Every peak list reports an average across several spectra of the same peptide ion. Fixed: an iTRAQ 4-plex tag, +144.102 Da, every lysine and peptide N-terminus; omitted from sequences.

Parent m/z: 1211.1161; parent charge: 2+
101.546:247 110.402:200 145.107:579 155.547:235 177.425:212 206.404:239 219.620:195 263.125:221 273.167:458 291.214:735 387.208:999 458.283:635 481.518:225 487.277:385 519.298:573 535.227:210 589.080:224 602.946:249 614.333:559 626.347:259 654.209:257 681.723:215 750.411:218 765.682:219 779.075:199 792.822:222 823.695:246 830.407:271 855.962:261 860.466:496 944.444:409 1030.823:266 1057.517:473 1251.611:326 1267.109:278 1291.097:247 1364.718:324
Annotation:
y(1) 291.21
y(3) 519.30
y(6) 860.47
y(9) 1251.61
b(1) 273.17
b(2) 387.21
b(4) 614.33
b(6) 830.41
b(7) 944.44
b(8) 1057.52
a(3) 458.28
cleaved tag 145.11
Proposed peptide: QNVQESNILFEDNNLNNK - 99%
Modified residues: only the fixed ones; Chemical formula: C97[13C]6H165N29[15N]2O36; Share of listed intensity explained: 52%; Bond coverage: 10 of 17

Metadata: This sample is of Plasmodium falciparum origin. Ion dissociation was performed by HCD.